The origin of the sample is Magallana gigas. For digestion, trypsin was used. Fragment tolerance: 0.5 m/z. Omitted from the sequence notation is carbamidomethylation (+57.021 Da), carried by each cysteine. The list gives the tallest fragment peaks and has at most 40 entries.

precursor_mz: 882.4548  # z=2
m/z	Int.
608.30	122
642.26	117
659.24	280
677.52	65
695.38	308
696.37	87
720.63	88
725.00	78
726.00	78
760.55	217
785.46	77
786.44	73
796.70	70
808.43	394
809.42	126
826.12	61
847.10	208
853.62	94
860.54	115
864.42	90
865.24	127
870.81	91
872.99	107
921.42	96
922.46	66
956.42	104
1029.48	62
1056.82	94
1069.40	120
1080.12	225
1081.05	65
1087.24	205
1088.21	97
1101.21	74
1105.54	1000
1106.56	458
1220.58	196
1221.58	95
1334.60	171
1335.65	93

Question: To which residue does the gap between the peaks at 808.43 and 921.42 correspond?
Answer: That is a gap of 112.99, so it matches leucine or isoleucine (L/I) (residue mass 113.08).

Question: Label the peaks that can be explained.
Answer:
608.30 y(5)
695.38 y(6) +S
808.43 y(7) +L
921.42 y(8) +I
1105.54 y(10) +PS
1220.58 y(11) +D
1334.60 y(12) +N
760.55 y(14)²⁺ +NA
659.24 b(6)
956.42 b(9) +PSI
1069.40 b(10) +L
642.26 b(6)-NH3
696.37 y(6) 13C
809.42 y(7) 13C
922.46 y(8) 13C
1106.56 y(10) 13C
1221.58 y(11) 13C
1335.65 y(12) 13C

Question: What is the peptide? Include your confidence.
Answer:
  LMNANDPSILSGYLQK (99%)

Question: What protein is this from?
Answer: FYVE, RhoGEF and PH domain-containing protein 1 (A0A8W8LS32), residues 992 to 1007 (shared; other genes: 4).

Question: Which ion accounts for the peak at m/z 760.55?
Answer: You are looking at y(14)²⁺ at m/z 760.55, which corresponds to the last 14 residues (NANDPSILSGYLQK), charge 2+.

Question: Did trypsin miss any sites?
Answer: No, none.